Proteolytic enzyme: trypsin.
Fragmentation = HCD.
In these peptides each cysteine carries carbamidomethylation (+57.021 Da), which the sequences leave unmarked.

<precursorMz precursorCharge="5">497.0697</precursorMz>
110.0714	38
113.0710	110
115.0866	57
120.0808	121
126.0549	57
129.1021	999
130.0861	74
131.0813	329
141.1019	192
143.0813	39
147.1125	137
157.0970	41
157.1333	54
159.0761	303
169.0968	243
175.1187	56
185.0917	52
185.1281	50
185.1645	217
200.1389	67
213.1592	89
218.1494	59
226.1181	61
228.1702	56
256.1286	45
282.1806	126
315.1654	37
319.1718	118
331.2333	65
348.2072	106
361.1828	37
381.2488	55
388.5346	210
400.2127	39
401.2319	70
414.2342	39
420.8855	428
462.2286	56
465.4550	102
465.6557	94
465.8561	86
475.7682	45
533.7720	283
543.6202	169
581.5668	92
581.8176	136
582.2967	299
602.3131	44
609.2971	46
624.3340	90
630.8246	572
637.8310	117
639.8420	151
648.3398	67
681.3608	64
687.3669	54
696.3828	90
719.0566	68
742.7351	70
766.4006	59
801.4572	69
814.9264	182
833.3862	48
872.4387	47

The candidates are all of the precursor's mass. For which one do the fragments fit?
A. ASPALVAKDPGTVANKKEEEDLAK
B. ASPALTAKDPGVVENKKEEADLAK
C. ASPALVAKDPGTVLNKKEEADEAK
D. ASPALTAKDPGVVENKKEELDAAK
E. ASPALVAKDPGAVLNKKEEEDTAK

ASPALVAKDPGTVANKKEEEDLAK, listed as A. b and y ions matched in the spectrum: 18 for A, 10 for B, 16 for C, 9 for D and 13 for E.

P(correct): 0.99
Matched peaks: 129.10 y_1-H2O, 130.09 y_1-NH3, 131.08 a_2, 147.11 y_1, 159.08 b_2, 200.14 y_2-H2O, 218.15 y_2, 256.13 b_3, 282.18 internal PAL, 315.17 internal AKD, 331.23 y_3, 381.25 internal PALV, 414.23 internal VAKD, 465.46 y_22^5, 465.66 y_22^5 M+1, 465.86 y_22^5 M+2, 475.77 b_10++, 543.62 y_15+++, 602.31 y_10++, 637.83 y_11++, 648.34 y_18+++, 681.36 y_19+++, 687.37 y_12++, 719.06 y_20+++, 742.74 y_21+++, 766.40 y_14++, 814.93 y_15++, 833.39 y_7, 872.44 y_16++